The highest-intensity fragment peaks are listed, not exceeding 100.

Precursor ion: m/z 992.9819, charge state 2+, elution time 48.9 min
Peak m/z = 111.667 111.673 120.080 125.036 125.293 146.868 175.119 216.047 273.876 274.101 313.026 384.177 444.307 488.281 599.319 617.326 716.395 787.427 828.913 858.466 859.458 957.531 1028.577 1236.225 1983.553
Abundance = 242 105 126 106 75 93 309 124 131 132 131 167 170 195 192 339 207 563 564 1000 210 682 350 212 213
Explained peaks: 175.119 y_1; 274.101 internal ESG; 488.281 y_4; 599.319 y_5-H2O; 617.326 y_5; 716.395 y_6; 787.427 y_7; 858.466 y_8; 957.531 y_9; 1028.577 y_10
Proposed sequence: AQEPESGEQAVAAVEALER with an M+1 precursor (0.45) / AQEPESGEQ(+0.98)AVAAVEALER (0.40)
Protein match: Zinc finger protein 496 (ZNF496, Q96IT1)
Protein positions: 104-122
Species: Homo sapiens

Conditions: Sample species: Homo sapiens. Digestion: trypsin. For these spectra the fragmentation method was HCD.